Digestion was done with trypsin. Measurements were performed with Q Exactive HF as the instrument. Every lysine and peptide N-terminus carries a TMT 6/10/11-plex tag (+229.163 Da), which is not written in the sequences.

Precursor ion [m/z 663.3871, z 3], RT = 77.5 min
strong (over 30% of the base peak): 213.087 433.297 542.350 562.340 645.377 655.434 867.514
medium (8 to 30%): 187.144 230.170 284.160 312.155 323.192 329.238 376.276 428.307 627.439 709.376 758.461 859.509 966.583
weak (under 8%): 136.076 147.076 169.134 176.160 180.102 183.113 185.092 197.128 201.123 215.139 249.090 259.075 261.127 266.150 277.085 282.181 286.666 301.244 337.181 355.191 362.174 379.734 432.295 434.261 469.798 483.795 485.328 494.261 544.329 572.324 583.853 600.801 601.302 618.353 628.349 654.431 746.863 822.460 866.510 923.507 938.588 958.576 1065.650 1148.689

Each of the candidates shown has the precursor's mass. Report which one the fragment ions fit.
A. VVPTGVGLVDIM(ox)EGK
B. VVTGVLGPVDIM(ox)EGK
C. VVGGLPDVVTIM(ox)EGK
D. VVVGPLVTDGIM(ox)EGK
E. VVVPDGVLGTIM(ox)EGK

C, namely VVGGLPDVVTIM(ox)EGK.

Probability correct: 99%
Fragment annotation:
183.113,int. VT-H2O
185.092,int. PD-CO
187.144,int. TI-CO
197.128,int. TI-H2O
201.123,int. VT
213.087,int. PD
215.139,int. TI
230.170,intact tag
249.090,int. M(ox)E-CO
259.075,int. M(ox)E-H2O
261.127,int. IM(ox)
277.085,int. M(ox)E
301.244,a_1
312.155,int. PDV
323.192,y_4-CH4SO 2+
329.238,b_1
355.191,y_4 2+
362.174,int. TIM(ox)
376.276,y_1
428.307,b_2
433.297,y_2
485.328,b_3
542.350,b_4
544.329,y_3-H2O
562.340,y_3
627.439,a_5
645.377,y_4-CH4SO
655.434,b_5
709.376,y_4
758.461,y_5-CH4SO
822.460,y_5
859.509,y_6-CH4SO
867.514,b_7
923.507,y_6
938.588,a_8
958.576,y_7-CH4SO
966.583,b_8
1065.650,b_9
1148.689,b_10-H2O